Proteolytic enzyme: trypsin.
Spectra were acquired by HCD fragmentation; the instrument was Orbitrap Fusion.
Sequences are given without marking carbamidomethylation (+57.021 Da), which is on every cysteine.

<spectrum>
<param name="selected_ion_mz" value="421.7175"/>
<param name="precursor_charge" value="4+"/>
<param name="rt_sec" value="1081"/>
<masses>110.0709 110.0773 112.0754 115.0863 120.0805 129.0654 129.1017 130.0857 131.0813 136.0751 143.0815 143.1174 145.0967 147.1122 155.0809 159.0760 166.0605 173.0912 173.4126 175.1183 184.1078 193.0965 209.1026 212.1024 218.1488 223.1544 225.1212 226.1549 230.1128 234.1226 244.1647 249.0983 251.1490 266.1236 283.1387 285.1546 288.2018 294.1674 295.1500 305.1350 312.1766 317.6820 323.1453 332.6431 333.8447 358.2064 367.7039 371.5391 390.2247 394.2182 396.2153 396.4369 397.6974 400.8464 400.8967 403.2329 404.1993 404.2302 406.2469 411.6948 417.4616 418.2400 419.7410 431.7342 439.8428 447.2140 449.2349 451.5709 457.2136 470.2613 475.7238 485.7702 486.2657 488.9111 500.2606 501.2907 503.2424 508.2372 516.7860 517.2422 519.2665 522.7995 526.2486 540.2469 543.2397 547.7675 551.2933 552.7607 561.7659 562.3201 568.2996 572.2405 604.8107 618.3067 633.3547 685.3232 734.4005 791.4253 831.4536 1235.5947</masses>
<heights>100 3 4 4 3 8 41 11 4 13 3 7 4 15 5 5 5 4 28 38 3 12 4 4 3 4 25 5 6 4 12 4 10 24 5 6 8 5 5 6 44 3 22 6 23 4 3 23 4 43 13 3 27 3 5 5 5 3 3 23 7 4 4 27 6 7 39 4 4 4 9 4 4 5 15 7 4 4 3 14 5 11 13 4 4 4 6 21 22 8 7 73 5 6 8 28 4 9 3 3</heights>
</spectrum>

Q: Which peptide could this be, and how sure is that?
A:
  GAGRDDLHAGTALHHR (0.99)

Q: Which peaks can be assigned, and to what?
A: 175.1183 [y1], 312.1766 [y2], 449.2349 [y3], 225.1212 [y3^2+], 562.3201 [y4], 633.3547 [y5], 734.4005 [y6], 367.7039 [y6^2+], 791.4253 [y7], 396.2153 [y7^2+], 431.7342 [y8^2+], 500.2606 [y9^2+], 333.8447 [y9^3+], 371.5391 [y10^3+], 519.2665 [y14^3+], 129.0654 [b2], 457.2136 [b5], 572.2405 [b6], 685.3232 [b7], 411.6948 [b8^2+], 447.2140 [b9^2+], 475.7238 [b10^2+], 526.2486 [b11^2+], 561.7659 [b12^2+], 618.3067 [b13^2+], 294.1674 [y2-18], 295.1500 [y2-17], 517.2422 [b11-18^2+], 552.7607 [b12-18^2+], 417.4616 [parent-17^4+], 131.0813 [internal-GT-28], 145.0967 [internal-TA-28], 155.0809 [internal-TA-18], 159.0760 [internal-GT], 173.0912 [internal-TA], 209.1026 [internal-HA], 212.1024 [internal-AGT-18], 223.1544 [internal-LH-28], 230.1128 [internal-AGT], 251.1490 [internal-LH], 266.1236 [internal-HAG], 110.0709 [immonium H]

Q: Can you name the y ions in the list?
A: y1, y2, y3, y4, y5, y6, y7, y8, y9, y10 and y14.